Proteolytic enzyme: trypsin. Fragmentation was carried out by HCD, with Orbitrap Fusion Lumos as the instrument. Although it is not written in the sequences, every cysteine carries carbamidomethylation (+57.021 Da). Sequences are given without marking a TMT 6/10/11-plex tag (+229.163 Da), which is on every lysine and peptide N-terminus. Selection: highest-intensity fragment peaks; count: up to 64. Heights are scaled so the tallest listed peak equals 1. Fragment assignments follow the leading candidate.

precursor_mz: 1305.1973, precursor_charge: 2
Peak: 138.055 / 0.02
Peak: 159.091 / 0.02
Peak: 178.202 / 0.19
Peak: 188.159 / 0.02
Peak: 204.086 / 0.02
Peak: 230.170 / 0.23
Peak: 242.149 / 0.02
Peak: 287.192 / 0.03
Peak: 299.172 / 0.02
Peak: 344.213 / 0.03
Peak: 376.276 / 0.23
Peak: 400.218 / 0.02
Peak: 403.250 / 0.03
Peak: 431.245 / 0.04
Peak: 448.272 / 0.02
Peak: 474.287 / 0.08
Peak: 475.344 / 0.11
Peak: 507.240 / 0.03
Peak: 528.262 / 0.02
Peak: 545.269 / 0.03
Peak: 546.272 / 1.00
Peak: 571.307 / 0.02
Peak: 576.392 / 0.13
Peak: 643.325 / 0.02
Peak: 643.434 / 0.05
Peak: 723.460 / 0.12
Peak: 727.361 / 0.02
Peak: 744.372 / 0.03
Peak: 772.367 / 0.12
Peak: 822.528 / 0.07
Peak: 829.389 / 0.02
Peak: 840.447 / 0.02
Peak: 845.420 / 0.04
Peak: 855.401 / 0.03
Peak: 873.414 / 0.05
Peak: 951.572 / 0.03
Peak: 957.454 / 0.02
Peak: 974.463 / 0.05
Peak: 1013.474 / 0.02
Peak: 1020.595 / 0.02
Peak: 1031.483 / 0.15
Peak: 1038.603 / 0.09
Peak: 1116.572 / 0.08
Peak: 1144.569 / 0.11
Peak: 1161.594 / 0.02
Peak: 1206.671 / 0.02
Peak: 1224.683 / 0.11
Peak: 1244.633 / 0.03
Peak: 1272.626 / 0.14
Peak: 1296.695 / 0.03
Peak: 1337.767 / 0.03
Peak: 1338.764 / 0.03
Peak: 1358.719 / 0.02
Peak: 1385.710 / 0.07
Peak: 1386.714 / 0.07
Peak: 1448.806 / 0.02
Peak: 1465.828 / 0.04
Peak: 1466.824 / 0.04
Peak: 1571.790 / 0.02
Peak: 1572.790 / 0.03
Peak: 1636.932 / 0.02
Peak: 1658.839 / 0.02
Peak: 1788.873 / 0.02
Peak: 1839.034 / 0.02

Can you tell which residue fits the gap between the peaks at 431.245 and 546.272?
They sit 115.027 apart, and that matches aspartate (D) (residue mass 115.027).

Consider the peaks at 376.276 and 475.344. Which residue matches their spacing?
With a residue mass of 99.068, valine (V) matches the gap of 99.068.

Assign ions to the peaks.
y1	376.28
y2	475.34
y3	576.39
y4	723.46
y5	822.53
y6	951.57
y7	1038.60
y8	1224.68
y9	1337.77
y10	1465.83
b1	287.19
b2	344.21
b3	431.25
b4	546.27
b5	643.33
b6	772.37
b7	873.41
b8	974.46
b9	1031.48
b10	1144.57
b11	1272.63
b12	1385.71
b13	1571.79
y7-H2O	1020.60
y8-H2O	1206.67
y10-NH3	1448.81
b4-H2O	528.26
b7-H2O	855.40
b9-H2O	1013.47
a3	403.25
a6	744.37
a7	845.42
a10	1116.57
a11	1244.63
p-NH3^2	1296.70
internal IQ	242.15
internal GIQ	299.17
internal TGIQ	400.22
imm. W	159.09
cleaved tag	230.17
y9 13C	1338.76
b12 13C	1386.71
y10 13C	1466.82
b13 13C	1572.79

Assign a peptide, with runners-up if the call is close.
GGSDPETTGIQIWSEVFTVK
Probability: 0.99

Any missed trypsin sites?
No missed sites.

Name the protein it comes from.
Atlastin-3 (Atl3, Q91YH5), residues 110 to 129.

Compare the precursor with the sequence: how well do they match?
m/z (calc) = 1305.1968; error = +0.4 ppm.